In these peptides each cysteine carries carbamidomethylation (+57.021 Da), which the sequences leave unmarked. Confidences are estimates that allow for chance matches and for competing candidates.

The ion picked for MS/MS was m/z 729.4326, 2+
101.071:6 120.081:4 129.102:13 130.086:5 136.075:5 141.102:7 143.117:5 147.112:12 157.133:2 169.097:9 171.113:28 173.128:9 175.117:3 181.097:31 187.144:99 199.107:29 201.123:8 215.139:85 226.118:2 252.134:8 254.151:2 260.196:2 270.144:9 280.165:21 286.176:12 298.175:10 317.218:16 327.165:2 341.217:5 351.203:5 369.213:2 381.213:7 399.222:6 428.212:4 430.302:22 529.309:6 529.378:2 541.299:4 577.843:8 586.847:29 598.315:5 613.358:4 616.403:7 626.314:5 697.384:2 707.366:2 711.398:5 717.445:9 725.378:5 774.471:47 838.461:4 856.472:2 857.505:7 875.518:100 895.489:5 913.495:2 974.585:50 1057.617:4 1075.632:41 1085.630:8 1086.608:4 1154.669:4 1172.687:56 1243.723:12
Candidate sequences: {"TLAPTVTGTSVLGIK": "99%"}
Chemical formula: C65H116N16O21 | Calculated mass: 1456.8501 Da | Precursor error: +0.4 ppm | Cleavages seen: 12 of 14 | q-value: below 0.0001 | Protein's organism: Mytilus edulis | Observed mass: 1456.851 Da | Order taken from the database: T1-L2, S10-V11
Fragment annotation:
129.102,y1-H2O
130.086,y1-NH3
141.102,internal AP-CO
143.117,internal LG-CO
147.112,y1
169.097,internal AP
171.113,internal LG
173.128,internal TV-CO
181.097,internal PT-H2O
187.144,a2
199.107,internal PT
201.123,internal TV
215.139,b2
252.134,internal APT-H2O
260.196,y2
270.144,internal APT
280.165,internal PTV-H2O
286.176,b3
298.175,internal PTV
317.218,y3
369.213,internal APTV
399.222,internal PTVT
430.302,y4
577.843,y12-H2O^2
586.847,y12^2
613.358,y13-H2O^2
616.403,y6
717.445,y7
774.471,y8
857.505,y9-H2O
875.518,y9
974.585,y10
1057.617,y11-H2O
1075.632,y11
1154.669,y12-H2O
1172.687,y12
1243.723,y13

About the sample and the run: This sample is of Mytilus edulis origin. The proteins were cleaved with trypsin. Mass spectrometer used: Q Exactive.